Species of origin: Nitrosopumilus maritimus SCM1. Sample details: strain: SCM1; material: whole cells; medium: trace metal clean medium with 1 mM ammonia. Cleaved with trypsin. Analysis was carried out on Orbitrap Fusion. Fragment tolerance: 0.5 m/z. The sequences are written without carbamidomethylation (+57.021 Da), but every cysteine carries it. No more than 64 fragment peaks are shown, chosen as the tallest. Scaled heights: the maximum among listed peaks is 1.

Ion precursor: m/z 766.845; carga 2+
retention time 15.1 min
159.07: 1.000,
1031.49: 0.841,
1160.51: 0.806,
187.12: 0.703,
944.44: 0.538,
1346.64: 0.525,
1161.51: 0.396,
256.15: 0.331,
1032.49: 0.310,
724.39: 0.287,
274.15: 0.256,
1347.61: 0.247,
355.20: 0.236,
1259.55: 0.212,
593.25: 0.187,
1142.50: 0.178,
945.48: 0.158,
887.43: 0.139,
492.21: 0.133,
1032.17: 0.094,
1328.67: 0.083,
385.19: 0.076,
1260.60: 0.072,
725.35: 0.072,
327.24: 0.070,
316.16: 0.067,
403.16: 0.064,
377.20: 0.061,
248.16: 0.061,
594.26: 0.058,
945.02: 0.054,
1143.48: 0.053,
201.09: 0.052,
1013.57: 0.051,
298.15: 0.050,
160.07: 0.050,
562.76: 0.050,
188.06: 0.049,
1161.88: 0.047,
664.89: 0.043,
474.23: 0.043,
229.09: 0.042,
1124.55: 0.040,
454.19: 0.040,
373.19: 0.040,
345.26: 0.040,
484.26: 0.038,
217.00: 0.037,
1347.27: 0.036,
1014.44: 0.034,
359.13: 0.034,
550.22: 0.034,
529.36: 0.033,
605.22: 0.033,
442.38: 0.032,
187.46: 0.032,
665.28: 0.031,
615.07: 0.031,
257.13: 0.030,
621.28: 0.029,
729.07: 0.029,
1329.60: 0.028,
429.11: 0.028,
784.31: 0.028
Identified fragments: 159.07 a2, 187.12 b2, 248.16 y2, 256.15 b3-H2O, 274.15 b3, 345.26 a4, 355.20 b4-H2O, 359.13 y3-H2O, 373.19 b4, 377.20 y3, 484.26 b5-H2O, 492.21 y4, 593.25 y5, 594.26 y5 13C, 724.39 y6, 725.35 y6 13C, 887.43 y7, 944.44 y8, 1031.49 y9, 1142.50 y10-H2O, 1160.51 y10, 1161.51 y10 13C, 1259.55 y11, 1260.60 y11 13C, 1328.67 y12-H2O, 1346.64 y12
Best match: SVSVESGYMTDETK, probability 99%
Monoisotopic mass: 1531.6712 Da
Intensity explained: 76%
Bonds covered: 11 of 13
Source protein: Large ribosomal subunit protein uL10 (rpl10, A9A578)
Location: 251-264
Species: Nitrosopumilus maritimus
Measured neutral mass: 1531.675 Da
Order not shown by the fragments: S1-V2, T13-K14